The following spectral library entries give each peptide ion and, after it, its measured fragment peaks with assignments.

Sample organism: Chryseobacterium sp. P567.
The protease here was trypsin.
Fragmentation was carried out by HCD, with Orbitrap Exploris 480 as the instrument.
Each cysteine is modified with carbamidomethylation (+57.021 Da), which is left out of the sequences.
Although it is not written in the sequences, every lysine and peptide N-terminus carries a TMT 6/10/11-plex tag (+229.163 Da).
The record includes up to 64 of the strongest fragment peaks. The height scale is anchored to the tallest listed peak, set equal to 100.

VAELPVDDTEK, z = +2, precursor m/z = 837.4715
110.071 4
114.728 5
120.081 2
136.076 8
169.133 2
173.150 5
175.119 5
175.156 5
176.160 5
185.092 2
186.153 3
188.160 4
202.078 30
227.103 3
230.170 85 tag ion
235.119 2
278.113 3
301.244 25 a1
329.239 46 b1
372.281 5 a2
376.276 37 y1
379.207 5
400.276 21 b2
433.299 3
501.323 14 a3
504.334 5
505.316 9 y2
516.774 2 y7 2+
518.349 3
529.318 100 b3
588.352 3 y3-H2O
606.366 42 y3
614.407 13 a4
642.402 64 b4
688.429 2
721.392 30 y4
739.456 4 b5
815.459 4
815.907 4
818.477 2
828.464 10 precursor-H2O 2+
874.412 3
875.418 4
935.484 7 y6
953.551 16 b7
1014.528 3 y7-H2O
1031.535 2
1032.540 97 y7
1068.578 16 b8
1145.624 22 y8
1164.914 3
1169.619 4 b9
1256.656 3 y9-H2O
1274.668 11 y9
1298.662 6 b10
1316.682 3
1345.703 28 y10
1444.775 8
1498.794 4
1499.796 5
1501.809 3
1515.810 14
1516.810 29
1519.824 17
Confidence in the match: high, 99%

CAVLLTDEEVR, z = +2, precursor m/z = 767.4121
112.087 5 imm. R-NH3
116.070 4
142.097 4
152.967 5
158.092 13 y1-NH3
175.119 57 y1
175.156 8
188.159 10
201.122 4
202.078 29
217.082 5 int(TD)
227.101 4
227.139 12
230.170 82 tag ion
245.077 5 int(DE)
255.134 12
257.161 15 y2-NH3
259.092 7 int(EE)
274.187 79 y2
346.124 6 int(TDE)
359.211 4
362.206 22 a1
374.118 5 int(DEE)
376.276 16
390.201 44 b1
393.741 7
403.230 20 y3
433.243 15 a2
435.260 7
447.312 6
461.238 44 b2
514.259 4 y4-H2O
515.299 6
532.271 84 y4
532.313 7 a3
560.306 74 b3
645.395 5 a4
647.299 8 y5
673.390 70 b4
721.901 5
735.431 4
745.388 9
748.347 14 y6
758.401 16 precursor-H2O 2+
786.473 41 b5
826.396 4
861.429 20 y7
887.519 14 b6
974.514 37 y8
1002.548 50 b7
1073.584 24 y9
1076.490 4
1131.590 24 b8
1133.522 6
1144.620 37 y10
1232.639 7 a9
1260.633 39 b9
1280.590 11
1304.645 28
1358.655 7
1359.672 12
1375.682 39
1376.686 100
1379.691 27
Confidence in the match: high, 99%